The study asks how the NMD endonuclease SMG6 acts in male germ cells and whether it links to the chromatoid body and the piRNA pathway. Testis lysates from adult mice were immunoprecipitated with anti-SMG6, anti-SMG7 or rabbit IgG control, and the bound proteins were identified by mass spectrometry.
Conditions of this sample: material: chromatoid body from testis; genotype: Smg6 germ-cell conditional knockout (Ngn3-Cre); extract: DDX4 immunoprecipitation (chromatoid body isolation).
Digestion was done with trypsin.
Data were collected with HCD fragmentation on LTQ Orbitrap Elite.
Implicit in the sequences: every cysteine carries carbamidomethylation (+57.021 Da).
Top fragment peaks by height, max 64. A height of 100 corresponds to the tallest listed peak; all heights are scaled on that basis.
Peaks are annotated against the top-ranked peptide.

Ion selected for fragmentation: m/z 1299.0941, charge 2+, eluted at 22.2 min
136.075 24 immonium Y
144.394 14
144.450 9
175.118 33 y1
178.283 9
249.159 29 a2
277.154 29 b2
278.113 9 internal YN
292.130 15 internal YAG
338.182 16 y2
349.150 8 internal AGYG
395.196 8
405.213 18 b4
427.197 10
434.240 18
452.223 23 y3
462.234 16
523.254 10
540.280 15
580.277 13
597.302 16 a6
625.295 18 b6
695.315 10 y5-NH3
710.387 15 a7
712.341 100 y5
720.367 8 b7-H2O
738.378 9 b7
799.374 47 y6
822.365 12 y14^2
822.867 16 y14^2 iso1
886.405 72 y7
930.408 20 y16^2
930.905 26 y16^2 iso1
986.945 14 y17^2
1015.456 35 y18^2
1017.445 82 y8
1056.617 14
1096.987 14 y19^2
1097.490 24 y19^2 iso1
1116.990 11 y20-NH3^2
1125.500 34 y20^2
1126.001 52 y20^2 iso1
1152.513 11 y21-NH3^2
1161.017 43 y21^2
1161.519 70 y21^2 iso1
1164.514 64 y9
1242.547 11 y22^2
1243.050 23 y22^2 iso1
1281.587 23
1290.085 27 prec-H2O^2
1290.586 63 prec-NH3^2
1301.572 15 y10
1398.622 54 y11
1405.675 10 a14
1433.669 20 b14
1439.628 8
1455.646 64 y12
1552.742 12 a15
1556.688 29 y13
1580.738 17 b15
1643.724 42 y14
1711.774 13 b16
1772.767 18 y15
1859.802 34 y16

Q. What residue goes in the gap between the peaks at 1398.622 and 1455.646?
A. Gap: 57.024 | Match: glycine (G) | Residue mass: 57.021

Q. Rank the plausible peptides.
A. LYAGYGLSESTGPHFMSSPYNYR (prob. 0.99)

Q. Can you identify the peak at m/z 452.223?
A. The signal at m/z 452.223 is annotated y3: the last 3 residues (NYR), charge 1+.

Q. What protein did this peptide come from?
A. Long-chain-fatty-acid--CoA ligase ACSBG1 (Acsbg1, Q99PU5), residues 467 to 489.

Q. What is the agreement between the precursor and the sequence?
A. The calculated m/z comes out at 1299.0919, for an error of +1.7 ppm.

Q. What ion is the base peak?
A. m/z 712.341 is identified as y5, representing the last 5 residues (PYNYR), charge 1+.